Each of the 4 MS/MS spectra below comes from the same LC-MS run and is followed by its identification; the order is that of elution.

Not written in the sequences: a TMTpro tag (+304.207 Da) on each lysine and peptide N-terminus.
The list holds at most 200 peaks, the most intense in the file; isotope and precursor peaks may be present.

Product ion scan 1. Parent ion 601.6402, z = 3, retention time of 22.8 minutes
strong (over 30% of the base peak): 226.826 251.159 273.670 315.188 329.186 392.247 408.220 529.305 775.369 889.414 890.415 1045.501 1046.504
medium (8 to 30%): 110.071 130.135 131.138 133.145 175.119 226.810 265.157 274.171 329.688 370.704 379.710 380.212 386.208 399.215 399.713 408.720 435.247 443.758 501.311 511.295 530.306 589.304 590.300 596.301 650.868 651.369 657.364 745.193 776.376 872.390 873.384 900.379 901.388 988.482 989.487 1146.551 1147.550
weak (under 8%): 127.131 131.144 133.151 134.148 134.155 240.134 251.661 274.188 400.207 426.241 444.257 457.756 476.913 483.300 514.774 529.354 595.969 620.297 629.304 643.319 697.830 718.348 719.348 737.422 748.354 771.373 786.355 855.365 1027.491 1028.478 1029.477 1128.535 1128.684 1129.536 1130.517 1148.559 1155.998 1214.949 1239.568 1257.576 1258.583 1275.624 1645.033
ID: SHQTGVNGENNSVR
Certainty: 0.99
Formula: C66[13C]7H120N24[15N]2O27; Calculated mass: 1801.8992 Da; Precursor neutral mass: 1801.899 Da; Order taken from the database: N10-S12
Peaks accounted for:
110.07  imm(H)
127.13  reporter ion
130.14  reporter ion
131.14  reporter ion
131.14  reporter ion
133.15  reporter ion
133.15  reporter ion
134.15  reporter ion
134.16  reporter ion
175.12  y1
265.16  b2++
274.19  y2
329.19  b3++
329.69  b3++ M+1
370.70  b4-H2O++
379.71  b4++
380.21  b4++ M+1
392.25  b1
399.22  b5-H2O++
399.71  b5-H2O++ M+1
408.22  b5++
408.72  b5++ M+1
457.76  b6++
501.31  a2
511.30  b2-H2O
514.77  b7++
529.31  b2
530.31  b2 M+1
589.30  y5
595.97  precursor-NH3+++
596.30  precursor-NH3+++ M+1
657.36  b3
697.83  y13-NH3++
718.35  y6
719.35  y6 M+1
775.37  y7
776.38  y7 M+1
872.39  y8-NH3
889.41  y8
890.42  y8 M+1
988.48  y9
989.49  y9 M+1
1027.49  y10-H2O
1028.48  y10-NH3
1029.48  y10-NH3 M+1
1045.50  y10
1046.50  y10 M+1
1128.54  y11-H2O
1129.54  y11-H2O M+1
1146.55  y11
1147.55  y11 M+1
1148.56  y11 M+2
1257.58  y12-NH3
1258.58  y12-NH3 M+1

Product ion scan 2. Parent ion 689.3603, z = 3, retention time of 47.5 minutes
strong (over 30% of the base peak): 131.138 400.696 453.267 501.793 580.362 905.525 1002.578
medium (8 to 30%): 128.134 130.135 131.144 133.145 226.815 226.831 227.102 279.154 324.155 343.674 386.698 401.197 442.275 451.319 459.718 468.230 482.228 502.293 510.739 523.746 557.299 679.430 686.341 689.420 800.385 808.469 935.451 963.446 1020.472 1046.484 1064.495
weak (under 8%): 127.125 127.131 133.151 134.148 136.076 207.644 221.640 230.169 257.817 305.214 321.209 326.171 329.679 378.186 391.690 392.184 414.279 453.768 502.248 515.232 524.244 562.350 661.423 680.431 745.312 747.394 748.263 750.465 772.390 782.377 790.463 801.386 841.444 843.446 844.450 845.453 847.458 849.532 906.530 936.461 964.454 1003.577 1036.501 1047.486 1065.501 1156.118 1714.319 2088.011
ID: HDENYTPPEVEK
Certainty: 0.99
Formula: C79[13C]14H142N18[15N]4O30; Calculated mass: 2065.0613 Da; Precursor neutral mass: 2065.059 Da; Order taken from the database: none
Peaks accounted for:
127.13  reporter ion
127.13  reporter ion
128.13  reporter ion
130.14  reporter ion
131.14  reporter ion
131.14  reporter ion
133.15  reporter ion
133.15  reporter ion
134.15  reporter ion
136.08  imm(Y)
221.64  b1++
227.10  internal-PE
279.15  b2++
305.21  tag ion
324.16  internal-PPE
326.17  internal-PEV
343.67  b3++
391.69  b4-H2O++
392.18  b4-NH3++
400.70  b4++
401.20  b4++ M+1
414.28  a1
442.28  b1
451.32  y1
453.27  y5++
453.77  y5++ M+1
482.23  b5++
501.79  y6++
502.29  y6++ M+1
523.75  b6-H2O++
524.24  b6-H2O++ M+1
557.30  b2
562.35  y2-H2O
580.36  y2
661.42  y3-H2O
679.43  y3
680.43  y3 M+1
686.34  b3
772.39  a4
782.38  b4-H2O
790.46  y4-H2O
800.39  b4
801.39  b4 M+1
808.47  y4
905.53  y5
906.53  y5 M+1
935.45  a5
936.46  a5 M+1
963.45  b5
964.45  b5 M+1
1002.58  y6
1003.58  y6 M+1
1036.50  a6
1046.48  b6-H2O
1047.49  b6-H2O M+1
1064.50  b6
1065.50  b6 M+1

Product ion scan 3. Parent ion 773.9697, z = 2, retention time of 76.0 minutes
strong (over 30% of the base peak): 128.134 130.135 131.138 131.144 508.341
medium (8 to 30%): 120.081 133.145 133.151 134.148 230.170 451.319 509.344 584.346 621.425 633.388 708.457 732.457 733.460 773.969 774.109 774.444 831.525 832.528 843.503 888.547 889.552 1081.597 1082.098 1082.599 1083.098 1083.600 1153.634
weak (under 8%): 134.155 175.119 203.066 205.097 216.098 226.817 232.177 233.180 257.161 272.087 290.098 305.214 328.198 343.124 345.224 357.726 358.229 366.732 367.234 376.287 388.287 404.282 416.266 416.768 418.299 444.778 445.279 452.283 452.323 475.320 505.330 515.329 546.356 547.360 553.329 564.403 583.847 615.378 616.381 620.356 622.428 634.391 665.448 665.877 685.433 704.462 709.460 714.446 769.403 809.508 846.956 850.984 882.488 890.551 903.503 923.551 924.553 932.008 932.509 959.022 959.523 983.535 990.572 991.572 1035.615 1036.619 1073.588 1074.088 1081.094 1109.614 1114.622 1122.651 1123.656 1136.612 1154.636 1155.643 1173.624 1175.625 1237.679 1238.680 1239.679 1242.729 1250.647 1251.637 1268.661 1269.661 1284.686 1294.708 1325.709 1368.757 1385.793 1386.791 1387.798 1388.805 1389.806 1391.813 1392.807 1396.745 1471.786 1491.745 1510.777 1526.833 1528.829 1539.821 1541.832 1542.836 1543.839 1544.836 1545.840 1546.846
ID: FTTDLTLK
Certainty: 0.90
Formula: C59[13C]14H121N11[15N]4O20; Calculated mass: 1545.9263 Da; Precursor neutral mass: 1545.925 Da; Order taken from the database: T3-D4
Peaks accounted for:
120.08  imm(F)
128.13  reporter ion
130.14  reporter ion
131.14  reporter ion
131.14  reporter ion
133.15  reporter ion
133.15  reporter ion
134.15  reporter ion
134.16  reporter ion
305.21  tag ion
451.32  y1
452.28  b1
452.32  y1 M+1
553.33  b2
564.40  y2
665.45  y3
769.40  b4
773.97  precursor++
882.49  b5
983.54  b6
Apparently also in the isolation window: LGASVVGFSDSANTSLGK, charge 3, m/z 773.43; its peaks: b2 475.32, y2 508.34, b3 546.36, y3 621.43, b4 633.39, y4 708.46, b5 732.46, y5 809.51, b6 831.53, b7 888.55, y6 923.55, b8 1035.62, b9 1122.65, b10 1237.68

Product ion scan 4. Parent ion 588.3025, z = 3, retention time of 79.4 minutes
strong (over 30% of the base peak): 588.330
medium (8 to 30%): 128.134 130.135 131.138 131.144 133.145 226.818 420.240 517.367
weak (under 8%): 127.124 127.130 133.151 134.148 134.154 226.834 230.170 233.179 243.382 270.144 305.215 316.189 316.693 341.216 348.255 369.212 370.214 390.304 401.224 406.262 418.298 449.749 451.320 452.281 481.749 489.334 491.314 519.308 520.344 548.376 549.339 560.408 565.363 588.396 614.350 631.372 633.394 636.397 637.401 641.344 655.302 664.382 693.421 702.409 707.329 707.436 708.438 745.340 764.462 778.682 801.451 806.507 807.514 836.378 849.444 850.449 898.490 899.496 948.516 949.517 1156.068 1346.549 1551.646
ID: FLQAYEGNMMVR
Certainty: 0.90
Formula: C72[13C]7H124N18[15N]2O21S2; Calculated mass: 1761.8867 Da; Precursor neutral mass: 1761.886 Da; Order taken from the database: G7-R12
Peaks accounted for:
127.12  reporter ion
127.13  reporter ion
128.13  reporter ion
130.14  reporter ion
131.14  reporter ion
131.14  reporter ion
133.15  reporter ion
133.15  reporter ion
134.15  reporter ion
134.15  reporter ion
305.22  tag ion
452.28  b1
565.36  b2
693.42  b3
707.33  y6
764.46  b4
836.38  y7

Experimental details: The protease used was trypsin. Measurements were performed with Orbitrap Fusion Lumos as the instrument.